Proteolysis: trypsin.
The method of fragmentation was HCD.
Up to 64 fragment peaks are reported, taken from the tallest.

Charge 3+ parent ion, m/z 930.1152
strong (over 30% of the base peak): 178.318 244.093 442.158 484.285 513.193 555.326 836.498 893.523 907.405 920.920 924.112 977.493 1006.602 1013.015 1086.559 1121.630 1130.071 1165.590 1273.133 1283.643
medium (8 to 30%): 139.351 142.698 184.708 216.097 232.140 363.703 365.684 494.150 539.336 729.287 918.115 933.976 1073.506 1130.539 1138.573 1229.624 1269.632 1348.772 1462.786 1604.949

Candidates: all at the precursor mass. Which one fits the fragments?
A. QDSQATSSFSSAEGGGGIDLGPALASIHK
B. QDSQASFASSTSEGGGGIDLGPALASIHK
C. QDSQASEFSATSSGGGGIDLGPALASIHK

Answer B: QDSQASFASSTSEGGGGIDLGPALASIHK. b and y ions matched: 13 for A, 17 for B and 14 for C.

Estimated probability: 99%
Fragment ions: 1130.071 = y24 2+ | 1121.630 = y11 | 893.523 = y9 | 836.498 = y8 | 1165.590 = y25 2+ | 1013.015 = y22 2+ | 924.112 = p-H2O 3+ | 977.493 = y21 2+ | 1006.602 = y10 | 1086.559 = y23 2+ | 244.093 = b2 | 1273.133 = y27 2+ | 442.158 = b4-NH3 | 484.285 = y4 | 555.326 = y5 | 513.193 = b5-NH3 | 933.976 = y20 2+ | 1462.786 = y16 | 1348.772 = y14 | 1229.624 = y26 2+ | 216.097 = a2